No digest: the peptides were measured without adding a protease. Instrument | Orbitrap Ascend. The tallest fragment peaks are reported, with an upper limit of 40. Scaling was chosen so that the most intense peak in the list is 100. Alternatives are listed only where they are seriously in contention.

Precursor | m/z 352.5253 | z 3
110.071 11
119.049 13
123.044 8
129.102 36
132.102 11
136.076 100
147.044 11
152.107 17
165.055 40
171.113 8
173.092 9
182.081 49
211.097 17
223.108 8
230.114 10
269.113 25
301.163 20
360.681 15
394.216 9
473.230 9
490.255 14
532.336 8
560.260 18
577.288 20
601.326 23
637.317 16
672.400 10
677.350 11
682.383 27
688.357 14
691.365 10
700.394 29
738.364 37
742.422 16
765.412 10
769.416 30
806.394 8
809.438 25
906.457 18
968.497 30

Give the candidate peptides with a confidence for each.
TQNHRTVSL [firm]

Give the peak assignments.
Imm-H 110.07, y1+ 132.10, b2+ 230.11, b6-H2O++ 360.68, b5+ 637.32, b6+ 738.36, y7-NH3+ 809.44, b8-H2O+ 906.46
Probable co-eluting peptide: SGRMQKVSY (3+), giving y1+ 182.08, y2+ 269.11, b3+ 301.16, b5+ 560.26, b6+ 688.36, y8+ 968.50